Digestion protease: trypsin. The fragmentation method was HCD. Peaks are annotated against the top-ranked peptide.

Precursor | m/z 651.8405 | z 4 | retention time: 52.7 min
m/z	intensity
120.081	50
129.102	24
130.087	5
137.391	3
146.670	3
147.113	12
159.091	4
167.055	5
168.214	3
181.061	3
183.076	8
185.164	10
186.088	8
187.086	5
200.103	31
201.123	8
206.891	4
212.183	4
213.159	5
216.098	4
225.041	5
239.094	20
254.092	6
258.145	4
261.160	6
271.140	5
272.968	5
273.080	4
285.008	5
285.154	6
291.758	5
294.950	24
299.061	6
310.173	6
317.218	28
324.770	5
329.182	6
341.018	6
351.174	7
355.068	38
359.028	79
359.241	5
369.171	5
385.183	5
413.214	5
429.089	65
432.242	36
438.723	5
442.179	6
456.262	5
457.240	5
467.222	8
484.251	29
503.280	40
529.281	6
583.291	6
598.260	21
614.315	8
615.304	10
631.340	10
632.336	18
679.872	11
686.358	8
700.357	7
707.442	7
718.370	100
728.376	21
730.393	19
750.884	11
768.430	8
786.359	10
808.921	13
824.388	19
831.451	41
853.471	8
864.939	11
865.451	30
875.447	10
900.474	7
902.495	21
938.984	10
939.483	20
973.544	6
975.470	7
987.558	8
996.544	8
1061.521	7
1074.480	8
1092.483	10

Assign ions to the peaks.
y1 +K at 147.113 | y3 +GI at 317.218 | y4 +N[+0.9840] at 432.242 | y5 +A at 503.280 | y6 +Q at 631.340 | y7 +S at 718.370 | y8 +L at 831.451 | y9 +A at 902.495 | y13++ at 679.872 | y16++ +LEE at 865.451 | y17++ +F at 938.984 | b2 +AQ at 200.103 | b3 +A at 271.140 | b4 +N at 385.183 | b5 +V at 484.251 | b7 +ML at 728.376 | b8 +F at 875.447 | y1-H2O at 129.102 | y1-NH3 at 130.087 | y6-NH3 at 614.315 | y7-H2O at 700.357 | y7-NH3++ at 351.174 | b2-NH3 at 183.076 | b5-NH3 at 467.222 | b6-NH3 at 598.260 | internal AN at 186.088 | internal LS at 201.123 | internal SQ at 216.098 | internal EK at 258.145 | internal LF at 261.160 | internal ANV at 285.154 | internal LSQ at 329.182 | internal QANV at 413.214 | internal KEQA at 457.240 | imm(F) at 120.081 | y17++ iso1 at 939.483

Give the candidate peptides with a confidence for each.
AQANVMLFLEEKEQAALSQAN[+0.9840]GIK
Estimated confidence: 99%

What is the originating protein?
Tripartite motif-containing protein 16-like protein (TRIM16L, Q309B1), residues 13 to 36 (not unique: other genes encoding it, 1).

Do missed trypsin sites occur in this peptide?
1, after K12.

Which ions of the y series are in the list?
y1, y3, y4, y5, y6, y7, y8, y9, y13, y16 and y17.

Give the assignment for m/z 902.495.
m/z 902.495 represents y9, namely the last 9 residues (ALSQANGIK), charge 1+.